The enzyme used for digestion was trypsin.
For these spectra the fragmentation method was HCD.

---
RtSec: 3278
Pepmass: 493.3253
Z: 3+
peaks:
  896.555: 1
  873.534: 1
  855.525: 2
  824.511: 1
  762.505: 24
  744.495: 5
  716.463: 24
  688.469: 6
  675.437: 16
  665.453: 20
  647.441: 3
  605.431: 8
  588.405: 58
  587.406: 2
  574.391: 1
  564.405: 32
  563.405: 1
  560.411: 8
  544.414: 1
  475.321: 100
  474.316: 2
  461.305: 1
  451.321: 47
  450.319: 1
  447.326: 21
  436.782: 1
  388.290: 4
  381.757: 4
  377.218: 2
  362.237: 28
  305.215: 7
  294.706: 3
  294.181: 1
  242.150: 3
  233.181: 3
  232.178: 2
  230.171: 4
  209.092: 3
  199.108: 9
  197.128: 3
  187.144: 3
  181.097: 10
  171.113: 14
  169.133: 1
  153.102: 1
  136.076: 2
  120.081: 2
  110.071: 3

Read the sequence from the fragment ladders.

Precursor (3+) at m/z 493.3253: neutral mass 1476.954 Da.

y ladder (C-terminus first), start = water + proton (19.018):
y1 451.321: +432.303 = K(+304.21)
y2 564.405: +113.084 = L/I
y3 665.453: +101.048 = T
y4 762.505: +97.052 = P
Difference between MH+ and the last y ion: 715.46 = a gap, left open

b series, N-terminal end first, starting from the mass of a proton (1.007):
b1 362.237: +361.230 = G with the terminal +304.21
b2 475.321: +113.084 = L/I
b3 588.405: +113.084 = L/I
b4 716.463: +128.058 = Q

The matched peptide reads (tmtpro)-GILQPTLK(tmtpro) and has a calculated mass of 1476.952 Da. The mass differences alone cannot distinguish L from I.

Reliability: 0.99
Annotation: 171.113 [int. PT-CO] | 181.097 [int. PT-H2O] | 199.108 [int. PT] | 242.150 [int. LQ] | 305.215 [cleaved tag] | 362.237 [b1] | 381.757 [y4^2+] | 436.782 [y5-H2O^2+] | 447.326 [a2] | 451.321 [y1] | 475.321 [b2] | 560.411 [a3] | 564.405 [y2] | 588.405 [b3] | 647.441 [y3-H2O] | 665.453 [y3] | 688.469 [a4] | 716.463 [b4] | 744.495 [y4-H2O] | 762.505 [y4] | 873.534 [y5-NH3] | 896.555 [b6-H2O]